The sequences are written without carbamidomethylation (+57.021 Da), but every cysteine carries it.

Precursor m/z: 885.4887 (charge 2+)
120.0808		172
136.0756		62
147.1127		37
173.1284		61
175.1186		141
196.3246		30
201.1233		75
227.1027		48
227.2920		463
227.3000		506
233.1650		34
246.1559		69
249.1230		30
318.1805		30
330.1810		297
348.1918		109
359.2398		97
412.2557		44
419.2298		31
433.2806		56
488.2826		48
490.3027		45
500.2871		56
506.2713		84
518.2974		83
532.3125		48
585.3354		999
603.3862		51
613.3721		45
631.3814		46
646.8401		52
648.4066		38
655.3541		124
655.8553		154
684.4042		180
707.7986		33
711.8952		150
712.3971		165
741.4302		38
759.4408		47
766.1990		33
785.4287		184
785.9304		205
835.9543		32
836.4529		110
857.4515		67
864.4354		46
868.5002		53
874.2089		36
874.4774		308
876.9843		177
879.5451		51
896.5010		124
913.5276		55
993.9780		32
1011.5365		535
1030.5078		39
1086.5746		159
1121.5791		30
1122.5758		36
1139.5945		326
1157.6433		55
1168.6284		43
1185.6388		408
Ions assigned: 585.3354 y5 | 1011.5365 y8 | 1185.6388 b10 | 1139.5945 y9 | 874.4774 y7 | 330.1810 b3-H2O | 785.9304 y13++ M+1 | 785.4287 y13++ | 684.4042 y6 | 120.0808 imm(F) | 712.3971 y12++ M+1 | 1086.5746 b9 | 655.8553 y11++ M+1 | 711.8952 y12++ | 175.1186 y1 | 655.3541 y11++ | 896.5010 b8 | 348.1918 b3 | 359.2398 y3 | 506.2713 y8++ | 518.2974 b5 | 201.1233 b2 | 246.1559 y2 | 857.4515 y7-NH3 | 173.1284 a2 | 500.2871 b5-H2O | 1157.6433 a10 | 868.5002 a8 | 646.8401 y11-NH3++ | 603.3862 a6 | 488.2826 y4 | 227.1027 PE internal | 759.4408 b7 | 631.3814 b6 | 613.3721 b6-H2O | 490.3027 a5 | 412.2557 LGLQ internal | 741.4302 b7-H2O | 1122.5758 y9-NH3 | 835.9543 y14++ | 419.2298 TFLG internal | 249.1230 TF internal | 318.1805 FLG internal | 1121.5791 y9-H2O
Match: VTFLGLQHW(kyn)VPELAR, 0.90
Molecular formula: C83H128N22O21 | Theoretical neutral mass: 1768.9624 Da | Intensity explained: 76% | Bond coverage: 14 of 14 | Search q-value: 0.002 | Source protein: Lactadherin (MFGE8, Q08431) | Neutral mass: 1768.963 Da

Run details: Sampled organism(s): Homo sapiens. Enzymatic digestion was performed using trypsin. Fragment spectra were generated by HCD and measured on Orbitrap Exploris 480.